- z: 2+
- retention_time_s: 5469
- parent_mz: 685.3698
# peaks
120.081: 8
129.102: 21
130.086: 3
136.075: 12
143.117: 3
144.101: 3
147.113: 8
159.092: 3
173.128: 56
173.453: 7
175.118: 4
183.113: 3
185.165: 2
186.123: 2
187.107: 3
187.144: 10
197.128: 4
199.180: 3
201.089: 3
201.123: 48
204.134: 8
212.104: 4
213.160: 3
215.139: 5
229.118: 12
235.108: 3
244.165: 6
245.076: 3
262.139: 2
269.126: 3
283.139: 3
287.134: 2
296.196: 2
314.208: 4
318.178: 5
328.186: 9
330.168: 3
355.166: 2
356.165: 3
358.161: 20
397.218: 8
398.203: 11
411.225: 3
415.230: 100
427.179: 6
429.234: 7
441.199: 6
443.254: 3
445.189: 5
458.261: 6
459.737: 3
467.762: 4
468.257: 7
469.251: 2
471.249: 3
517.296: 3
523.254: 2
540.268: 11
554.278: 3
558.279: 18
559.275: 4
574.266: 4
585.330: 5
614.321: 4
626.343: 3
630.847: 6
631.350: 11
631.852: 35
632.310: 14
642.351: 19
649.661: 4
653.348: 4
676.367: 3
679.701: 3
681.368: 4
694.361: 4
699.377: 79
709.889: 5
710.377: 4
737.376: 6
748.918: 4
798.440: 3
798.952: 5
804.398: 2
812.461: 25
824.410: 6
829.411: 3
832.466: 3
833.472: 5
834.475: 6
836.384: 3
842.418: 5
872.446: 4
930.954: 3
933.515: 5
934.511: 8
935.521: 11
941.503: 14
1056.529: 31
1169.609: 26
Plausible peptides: {"TVIDEIGGGIPNGK": "99%"}
Modifications: none
Calculated monoisotopic mass: 1368.7249 Da
Precursor mass error: +0.1 ppm
Neutral mass: 1368.725 Da
Explained peaks: y1 +K = 147.11 | y2 +G = 204.13 | y3 +N = 318.18 | y4 +P = 415.23 | y6 +GI = 585.33 | y7 +G = 642.35 | y8 +G = 699.38 | y9 +I = 812.46 | y10 +E = 941.50 | y11 +D = 1056.53 | y12 +I = 1169.61 | b2 +TV = 201.12 | b3 +I = 314.21 | b4 +D = 429.23 | b5 +E = 558.28 | b9 = 842.42 | y1-H2O = 129.10 | y1-NH3 = 130.09 | y2-H2O = 186.12 | y2-NH3 = 187.11 | y4-H2O = 397.22 | y4-NH3 = 398.20 | b2-H2O = 183.11 | b3-H2O = 296.20 | b4-H2O = 411.23 | b5-H2O = 540.27 | b6-H2O = 653.35 | b7-H2O = 710.38 | b9-H2O = 824.41 | a2 = 173.13 | precursor-H2O²⁺ = 676.37 | internal VI-CO = 185.17 | internal PN = 212.10 | internal VI = 213.16 | internal ID = 229.12 | internal DE = 245.08 | internal PNG = 269.13 | internal VID = 328.19 | internal IDE = 358.16

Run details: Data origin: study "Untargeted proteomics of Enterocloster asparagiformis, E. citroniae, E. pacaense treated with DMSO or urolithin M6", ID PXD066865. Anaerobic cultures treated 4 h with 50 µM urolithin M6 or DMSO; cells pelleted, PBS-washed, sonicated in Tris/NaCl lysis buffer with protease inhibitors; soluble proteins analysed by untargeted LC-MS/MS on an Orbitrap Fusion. Recorded for this sample: material: cell lysate; treatment: vehicle (DMSO); time: 4 h. Enzyme used for proteolysis: trypsin. The spectra were recorded on Orbitrap Fusion.